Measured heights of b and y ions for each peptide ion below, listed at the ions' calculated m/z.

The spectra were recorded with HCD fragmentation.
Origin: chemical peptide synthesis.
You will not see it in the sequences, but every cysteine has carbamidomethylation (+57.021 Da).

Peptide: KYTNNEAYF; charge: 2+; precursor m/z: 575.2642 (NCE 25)
- 984.442 (710) [b8],
- 821.379 (999) [b7],
- 750.342 (160) [b6],
- 411.193 (96) [b7++],
- 375.674 (95) [b6++],
- 329.150 (386) [y2],
- 292.166 (30) [b2],
- 166.086 (691) [y1]

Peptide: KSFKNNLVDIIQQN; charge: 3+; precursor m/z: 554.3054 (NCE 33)
- 1272.731 (41) [b11],
- 1159.647 (122) [b10],
- 1046.563 (118) [b9],
- 931.536 (72) [b8],
- 832.468 (77) [b7],
- 764.928 (10) [b13++],
- 719.383 (35) [b6],
- 700.898 (52) [b12++],
- 636.869 (95) [b11++],
- 605.341 (19) [b5],
- 580.327 (651) [b10++],
- 523.785 (999) [b9++],
- 491.298 (47) [b4],
- 466.272 (67) [b8++],
- 416.737 (67) [b7++],
- 389.178 (34) [y3],
- 363.203 (47) [b3],
- 360.195 (8) [b6++],
- 261.119 (241) [y2],
- 216.134 (31) [b2],
- 133.061 (971) [y1]

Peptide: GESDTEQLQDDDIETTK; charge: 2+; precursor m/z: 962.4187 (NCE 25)
- 1434.659 (253) [y12],
- 1305.617 (474) [y11],
- 1177.558 (999) [y10],
- 1064.474 (974) [y9],
- 936.416 (831) [y8],
- 869.387 (325) [y15++],
- 860.363 (431) [b8],
- 747.279 (175) [b7],
- 619.221 (167) [b6],
- 591.335 (236) [y5],
- 490.178 (201) [b5],
- 478.251 (390) [y4],
- 349.208 (289) [y3]

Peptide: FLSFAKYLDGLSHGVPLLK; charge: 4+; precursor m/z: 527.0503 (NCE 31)
- 857.456 (26) [b7],
- 818.430 (29) [b15++],
- 805.967 (66) [y15++],
- 770.448 (81) [y14++],
- 763.482 (29) [y7],
- 706.401 (142) [y13++],
- 653.375 (241) [y18+++],
- 626.424 (75) [y6],
- 624.869 (107) [y12++],
- 615.680 (999) [y17+++],
- 586.670 (81) [y16+++],
- 568.327 (73) [y11++],
- 537.647 (94) [y15+++],
- 513.968 (34) [y14+++],
- 510.814 (130) [y10++],
- 470.334 (100) [y4],
- 425.761 (69) [y8++],
- 382.245 (95) [y7++],
- 261.160 (151) [b2],
- 260.197 (45) [y2],
- 147.113 (100) [y1]

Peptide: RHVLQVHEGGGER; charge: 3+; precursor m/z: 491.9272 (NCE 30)
- 1081.538 (40) [y10],
- 968.454 (38) [y9],
- 870.506 (35) [b7],
- 840.396 (116) [y8],
- 741.327 (504) [y7],
- 733.447 (707) [b6],
- 659.337 (125) [y12++],
- 650.331 (133) [b12++],
- 634.378 (444) [b5],
- 604.269 (999) [y6],
- 590.807 (18) [y11++],
- 585.810 (49) [b11++],
- 557.299 (15) [b10++],
- 541.273 (53) [y10++],
- 528.789 (45) [b9++],
- 506.320 (216) [b4],
- 500.278 (303) [b8++],
- 475.226 (827) [y5],
- 435.756 (326) [b7++],
- 420.702 (75) [y8++],
- 418.204 (68) [y4],
- 393.236 (83) [b3],
- 371.167 (560) [y7++],
- 367.227 (70) [b6++],
- 317.693 (492) [b5++],
- 294.167 (41) [b2],
- 253.664 (44) [b4++],
- 197.121 (11) [b3++],
- 175.119 (193) [y1]

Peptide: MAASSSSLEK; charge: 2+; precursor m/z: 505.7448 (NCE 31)
- 879.442 (518) [y9],
- 808.405 (999) [y8],
- 737.368 (425) [y7],
- 650.336 (221) [y6],
- 563.304 (81) [y5],
- 476.271 (75) [y4],
- 389.239 (50) [y3],
- 276.155 (40) [y2],
- 274.122 (178) [b3],
- 203.085 (603) [b2],
- 147.113 (182) [y1]

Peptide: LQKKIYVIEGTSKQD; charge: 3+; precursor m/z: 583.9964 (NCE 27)
- 986.640 (140) [b8],
- 976.495 (28) [y9],
- 877.426 (366) [y8],
- 873.556 (366) [b7],
- 818.949 (25) [y14++],
- 808.972 (75) [b14++],
- 774.487 (98) [b6],
- 764.342 (871) [y7],
- 754.920 (412) [y13++],
- 744.943 (273) [b13++],
- 690.872 (66) [y12++],
- 680.895 (37) [b12++],
- 637.379 (32) [b11++],
- 635.299 (999) [y6],
- 611.424 (66) [b5],
- 586.856 (127) [b10++],
- 570.283 (27) [y10++],
- 558.345 (437) [b9++],
- 498.340 (26) [b4],
- 493.823 (556) [b8++],
- 477.230 (161) [y4],
- 439.217 (222) [y8++],
- 437.281 (378) [b7++],
- 390.198 (95) [y3],
- 387.747 (65) [b6++],
- 382.675 (57) [y7++],
- 289.643 (20) [y5++],
- 262.103 (133) [y2],
- 242.150 (404) [b2],
- 134.045 (77) [y1]

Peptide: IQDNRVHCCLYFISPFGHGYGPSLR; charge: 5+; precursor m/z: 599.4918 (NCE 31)
- 1090.543 (60) [y10],
- 943.474 (128) [y9],
- 886.453 (75) [y8],
- 863.448 (63) [b7],
- 860.408 (47) [b13++],
- 803.866 (406) [b12++],
- 767.894 (95) [y14++],
- 749.394 (313) [y7],
- 730.332 (778) [b11++],
- 726.389 (47) [b6],
- 694.359 (193) [y13++],
- 692.373 (105) [y6],
- 648.800 (639) [b10++],
- 637.817 (735) [y12++],
- 635.303 (178) [b15+++],
- 627.321 (29) [b5],
- 602.952 (25) [b14+++],
- 594.301 (999) [y11++],
- 592.258 (404) [b9++],
- 545.775 (235) [y10++],
- 529.309 (160) [y5],
- 512.243 (39) [b8++],
- 472.241 (122) [y9++],
- 443.730 (156) [y8++],
- 425.547 (53) [y12+++],
- 396.537 (229) [y11+++],
- 395.175 (63) [b9+++],
- 357.177 (17) [b3],
- 288.203 (19) [y2],
- 242.150 (47) [b2],
- 236.648 (28) [y4++],
- 175.119 (114) [y1]

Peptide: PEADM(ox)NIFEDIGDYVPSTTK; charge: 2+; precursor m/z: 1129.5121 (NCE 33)
- 1471.695 (189) [y13],
- 1463.599 (51) [b13],
- 1324.627 (94) [y12],
- 1195.584 (53) [y11],
- 1178.467 (67) [b10],
- 1080.557 (89) [y10],
- 1063.440 (42) [b9],
- 967.473 (142) [y9],
- 910.452 (32) [y8],
- 795.425 (54) [y7],
- 787.329 (124) [b7],
- 674.245 (113) [b6],
- 632.361 (90) [y6],
- 560.202 (49) [b5],
- 533.293 (999) [y5],
- 436.240 (60) [y4],
- 413.167 (142) [b4],
- 349.208 (87) [y3],
- 298.140 (68) [b3],
- 248.160 (54) [y2],
- 227.103 (129) [b2],
- 147.113 (58) [y1]

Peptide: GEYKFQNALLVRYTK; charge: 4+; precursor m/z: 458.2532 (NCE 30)
- 1077.641 (176) [y9],
- 963.599 (63) [y8],
- 892.561 (290) [y7],
- 779.477 (774) [y6],
- 753.357 (73) [b6],
- 740.935 (200) [y12++],
- 676.888 (999) [y11++],
- 666.393 (500) [y5],
- 625.298 (40) [b5],
- 603.354 (253) [y10++],
- 567.325 (272) [y4],
- 548.647 (536) [y13+++],
- 539.324 (226) [y9++],
- 494.293 (498) [y12+++],
- 482.303 (271) [y8++],
- 446.784 (433) [y7++],
- 411.224 (59) [y3],
- 390.242 (516) [y6++],
- 333.700 (110) [y5++],
- 248.160 (45) [y2],
- 187.071 (561) [b2],
- 147.113 (511) [y1]

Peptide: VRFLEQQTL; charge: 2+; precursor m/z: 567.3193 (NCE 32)
- 1034.563 (9) [y8],
- 1002.537 (87) [b8],
- 901.489 (627) [b7],
- 773.430 (815) [b6],
- 645.372 (999) [b5],
- 517.785 (6) [y8++],
- 516.329 (494) [b4],
- 501.772 (100) [b8++],
- 489.267 (10) [y4],
- 451.248 (62) [b7++],
- 403.245 (83) [b3],
- 387.219 (201) [b6++],
- 361.208 (24) [y3],
- 323.190 (84) [b5++],
- 256.177 (145) [b2],
- 233.150 (414) [y2],
- 132.102 (214) [y1]

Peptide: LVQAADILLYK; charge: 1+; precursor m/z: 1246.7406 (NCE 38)
- 711.404 (332) [b7],
- 649.428 (89) [y5],
- 598.320 (957) [b6],
- 536.344 (233) [y4],
- 483.293 (244) [b5],
- 423.260 (196) [y3],
- 412.255 (444) [b4],
- 341.218 (999) [b3],
- 310.176 (576) [y2],
- 213.160 (314) [b2],
- 147.113 (195) [y1]

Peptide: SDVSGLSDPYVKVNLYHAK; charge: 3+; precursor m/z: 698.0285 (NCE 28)
- 1533.806 (6) [y13],
- 1446.774 (5) [y12],
- 1331.747 (61) [y11],
- 1234.694 (14) [y10],
- 1071.631 (24) [y9],
- 1003.023 (7) [y18++],
- 972.562 (58) [y8],
- 945.510 (148) [y17++],
- 895.975 (999) [y16++],
- 852.459 (520) [y15++],
- 844.468 (50) [y7],
- 823.949 (122) [y14++],
- 787.907 (22) [b15++],
- 767.407 (323) [y13++],
- 761.331 (4) [b8],
- 745.399 (44) [y6],
- 723.891 (72) [y12++],
- 666.377 (454) [y11++],
- 646.304 (7) [b7],
- 631.356 (12) [y5],
- 617.851 (5) [y10++],
- 559.272 (35) [b6],
- 536.319 (15) [y9++],
- 518.272 (29) [y4],
- 486.785 (20) [y8++],
- 446.188 (18) [b5],
- 389.167 (56) [b4],
- 355.209 (42) [y3],
- 302.135 (122) [b3],
- 218.150 (22) [y2],
- 203.066 (133) [b2],
- 147.113 (15) [y1]

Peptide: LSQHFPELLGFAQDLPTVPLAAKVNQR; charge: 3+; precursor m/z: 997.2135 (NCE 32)
- 1696.869 (18) [b15],
- 1583.785 (56) [b14],
- 1406.848 (21) [y13],
- 1340.700 (30) [b12],
- 1293.764 (388) [y12],
- 1269.663 (55) [b11],
- 1196.711 (29) [y11],
- 1189.166 (62) [y22++],
- 1122.594 (58) [b10],
- 1095.663 (38) [y10],
- 1065.573 (88) [b9],
- 996.595 (999) [y9],
- 952.489 (56) [b8],
- 899.542 (23) [y8],
- 848.938 (14) [b15++],
- 839.405 (35) [b7],
- 792.396 (84) [b14++],
- 786.458 (67) [y7],
- 715.421 (49) [y6],
- 703.928 (27) [y13++],
- 670.854 (17) [b12++],
- 647.385 (98) [y12++],
- 644.384 (31) [y5],
- 635.335 (34) [b11++],
- 613.309 (174) [b5],
- 561.801 (28) [b10++],
- 548.335 (22) [y10++],
- 516.289 (19) [y4],
- 498.801 (162) [y9++],
- 466.241 (63) [b4],
- 417.220 (26) [y3],
- 393.733 (18) [y7++],
- 329.182 (14) [b3],
- 201.123 (48) [b2],
- 175.119 (73) [y1]